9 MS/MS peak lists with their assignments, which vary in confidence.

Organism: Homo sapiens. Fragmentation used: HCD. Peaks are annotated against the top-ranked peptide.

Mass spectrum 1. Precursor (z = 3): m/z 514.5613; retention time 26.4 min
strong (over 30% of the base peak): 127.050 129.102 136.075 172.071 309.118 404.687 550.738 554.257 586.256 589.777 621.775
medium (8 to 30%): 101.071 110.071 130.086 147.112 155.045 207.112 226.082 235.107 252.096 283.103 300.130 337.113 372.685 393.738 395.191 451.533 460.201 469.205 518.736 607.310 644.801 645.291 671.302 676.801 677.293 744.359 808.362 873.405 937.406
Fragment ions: 101.071 Imm-Q; 110.071 Imm-H; 129.102 y1-H2O; 130.086 y1-NH3; 136.075 Imm-Y; 147.112 y1; 155.045 b2-NH3; 172.071 b2; 207.112 int(AY-CO); 235.107 int(AY); 283.103 b3-NH3; 300.130 b3; 372.685 y6-CH4SO 2+; 395.191 y3; 404.687 y6 2+; 460.201 y7-H2O 2+; 469.205 y7 2+; 518.736 y8-CH4SO 2+; 550.738 y8 2+; 554.257 y9-CH4SO 2+; 586.256 y9 2+; 589.777 y10-CH4SO 2+; 607.310 y5-CH4SO; 621.775 y10 2+; 671.302 y5; 676.801 y11-H2O 2+; 677.293 y11-NH3 2+; 808.362 y6; 873.405 y7-CH4SO; 937.406 y7
Top hit: GNQAAYEHFETM(ox)K [99%]

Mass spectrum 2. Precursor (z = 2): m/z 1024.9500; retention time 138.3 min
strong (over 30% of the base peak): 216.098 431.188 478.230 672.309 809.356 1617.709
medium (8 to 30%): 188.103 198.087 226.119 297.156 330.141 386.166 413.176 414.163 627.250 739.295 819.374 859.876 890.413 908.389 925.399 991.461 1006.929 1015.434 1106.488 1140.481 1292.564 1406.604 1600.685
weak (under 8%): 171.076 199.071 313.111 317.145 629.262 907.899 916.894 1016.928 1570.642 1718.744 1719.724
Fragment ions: 188.103 a2; 198.087 b2-H2O; 199.071 b2-NH3; 216.098 b2; 226.119 int(PQ); 297.156 int(PQA); 313.111 b3-NH3; 317.145 int(TNT); 330.141 b3; 413.176 b4-H2O; 414.163 b4-NH3; 431.188 b4; 478.230 y4; 627.250 int(PNNWD); 672.309 y6; 739.295 b7-NH3; 809.356 y14 2+; 819.374 y7; 859.876 y15 2+; 890.413 y8; 907.899 y16-H2O 2+; 908.389 y16-NH3 2+; 916.894 y16 2+; 925.399 b17-NH3 2+; 991.461 y9; 1015.434 precursor-H2O 2+; 1106.488 y10; 1140.481 b10-H2O; 1292.564 y11; 1406.604 y12; 1570.642 b14; 1600.685 y14-NH3; 1617.709 y14; 1718.744 y15
Top hit: NTNTPNNWDTAFGHPQAY via the M+1 peak [90%]

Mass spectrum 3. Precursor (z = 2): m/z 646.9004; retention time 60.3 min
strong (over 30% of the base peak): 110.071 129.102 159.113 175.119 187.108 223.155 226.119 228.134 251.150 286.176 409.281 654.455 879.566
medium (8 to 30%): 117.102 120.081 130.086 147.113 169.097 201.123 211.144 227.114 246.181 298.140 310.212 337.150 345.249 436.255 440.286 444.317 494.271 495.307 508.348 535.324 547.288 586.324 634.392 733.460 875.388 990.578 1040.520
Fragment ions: 129.102 y1-H2O; 130.086 y1-NH3; 147.113 y1; 159.113 a2; 169.097 b2-H2O; 187.108 b2; 211.144 int(PL); 226.119 int(QP); 228.134 int(VQ); 246.181 y2; 286.176 b3; 310.212 int(PLV); 345.249 y3; 409.281 int(PLVV); 436.255 int(PQPL); 440.286 y8 2+; 444.317 y4; 508.348 int(PLVVV); 535.324 int(PQPLV); 634.392 int(PQPLVV); 654.455 y6; 879.566 y8
Top hit: SVVQPQPLVVVK [99%]

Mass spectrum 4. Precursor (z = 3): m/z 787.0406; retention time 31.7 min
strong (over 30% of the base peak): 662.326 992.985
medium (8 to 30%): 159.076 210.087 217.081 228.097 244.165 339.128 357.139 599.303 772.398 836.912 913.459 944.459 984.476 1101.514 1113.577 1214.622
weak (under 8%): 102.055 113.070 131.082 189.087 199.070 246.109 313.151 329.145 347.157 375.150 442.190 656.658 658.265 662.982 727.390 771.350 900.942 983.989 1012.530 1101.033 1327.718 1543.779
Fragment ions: 102.055 Imm-E; 131.082 a2; 159.076 b2; 189.087 int(TS); 199.070 int(SE-H2O); 217.081 int(SE); 228.097 b3-H2O; 244.165 y2; 246.109 b3; 313.151 int(PSQ); 347.157 a4; 357.139 b4-H2O; 375.150 b4; 442.190 int(EPSQ); 599.303 y5; 658.265 int(PSQESE); 727.390 y6; 772.398 y14 2+; 836.912 y15 2+; 900.942 y16 2+; 913.459 y8; 944.459 y17 2+; 983.989 y18-H2O 2+; 984.476 y18-NH3 2+; 992.985 y18 2+; 1012.530 y9; 1101.033 y20 2+; 1113.577 y10; 1214.622 y11; 1327.718 y12; 1543.779 y14
Top hit: GTSEPSQESELTTVGEKPEEPK [99%]

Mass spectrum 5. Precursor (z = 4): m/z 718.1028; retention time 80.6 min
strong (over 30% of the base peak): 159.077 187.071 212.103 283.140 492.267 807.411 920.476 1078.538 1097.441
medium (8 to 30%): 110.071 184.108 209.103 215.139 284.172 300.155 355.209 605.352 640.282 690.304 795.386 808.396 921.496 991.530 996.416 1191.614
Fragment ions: 110.071 Imm-H; 283.140 int(PNA); 284.172 y2; 355.209 y3; 492.267 y4; 605.352 y5; 690.304 b13-NH3 2+; 807.411 y7; 991.530 y9
Top hit: (carb)-DALTNAVAHVDDMPNALSALSDLHAHK [60%]

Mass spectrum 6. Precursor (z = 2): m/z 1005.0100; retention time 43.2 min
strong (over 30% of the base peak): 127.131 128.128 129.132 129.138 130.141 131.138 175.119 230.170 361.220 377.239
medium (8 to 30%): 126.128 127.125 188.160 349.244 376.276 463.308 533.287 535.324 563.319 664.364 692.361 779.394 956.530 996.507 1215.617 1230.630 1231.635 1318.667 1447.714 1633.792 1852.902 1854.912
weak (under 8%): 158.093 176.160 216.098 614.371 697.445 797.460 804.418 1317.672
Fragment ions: 158.093 y1-NH3; 175.119 y1; 361.220 y3; 804.418 y7; 1230.630 y11; 1317.672 y12
Top hit: TKFWESPETVSQLDSVR [90%]

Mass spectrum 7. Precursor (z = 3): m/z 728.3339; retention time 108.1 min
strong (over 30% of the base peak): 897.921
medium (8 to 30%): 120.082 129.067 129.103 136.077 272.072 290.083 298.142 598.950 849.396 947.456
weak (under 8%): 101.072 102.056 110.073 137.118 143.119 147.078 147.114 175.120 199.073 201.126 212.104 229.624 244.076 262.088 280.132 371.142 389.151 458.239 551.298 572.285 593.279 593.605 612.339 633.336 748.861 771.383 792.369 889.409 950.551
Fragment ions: 101.072 int(GA-CO); 102.056 Imm-E; 120.082 Imm-F; 129.067 int(GA); 136.077 Imm-Y; 175.120 y1; 212.104 int(PN); 551.298 y5; 598.950 y15 3+; 748.861 y12 2+; 771.383 y7; 792.369 y13 2+; 849.396 y14 2+; 889.409 y15-NH3 2+; 897.921 y15 2+; 947.456 y16 2+
Top hit: KC(cam)VPNSNERYYGYTGAFR via the M+1 peak [70%]

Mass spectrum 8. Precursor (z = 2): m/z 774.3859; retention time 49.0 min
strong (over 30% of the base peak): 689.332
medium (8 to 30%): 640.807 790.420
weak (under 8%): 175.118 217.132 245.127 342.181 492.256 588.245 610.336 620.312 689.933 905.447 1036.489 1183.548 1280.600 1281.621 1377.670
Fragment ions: 175.118 y1; 217.132 int(PF-CO); 245.127 int(PF); 342.181 int(PPF); 492.256 y4; 588.245 int(PPFMD); 620.312 y5; 640.807 y11 2+; 689.332 y12 2+; 790.420 y7; 905.447 y8; 1036.489 y9; 1183.548 y10; 1280.600 y11; 1377.670 y12
Top hit: AVPPFMDGLQPGYR [99%]

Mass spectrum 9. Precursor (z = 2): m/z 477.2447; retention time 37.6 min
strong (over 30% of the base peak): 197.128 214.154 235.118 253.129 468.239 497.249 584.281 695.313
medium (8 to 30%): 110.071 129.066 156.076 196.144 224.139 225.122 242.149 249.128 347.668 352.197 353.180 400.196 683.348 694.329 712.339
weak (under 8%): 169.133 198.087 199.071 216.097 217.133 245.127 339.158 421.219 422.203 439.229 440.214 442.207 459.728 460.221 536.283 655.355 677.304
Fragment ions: 110.071 Imm-H; 156.076 y1; 198.087 int(QS-H2O); 214.154 a2; 216.097 int(QS); 217.133 int(PF-CO); 224.139 b2-H2O; 225.122 b2-NH3; 235.118 y2-H2O; 242.149 b2; 245.127 int(PF); 249.128 y4 2+; 253.129 y2; 347.668 y6-H2O 2+; 352.197 b3-H2O; 353.180 b3-NH3; 400.196 y3; 439.229 b4-H2O; 440.214 b4-NH3; 468.239 precursor-H2O 2+; 497.249 y4; 536.283 b5-H2O; 584.281 y5; 683.348 b6-H2O; 694.329 y6-H2O; 695.313 y6-NH3; 712.339 y6
Top hit: QIQSPFPH [99%]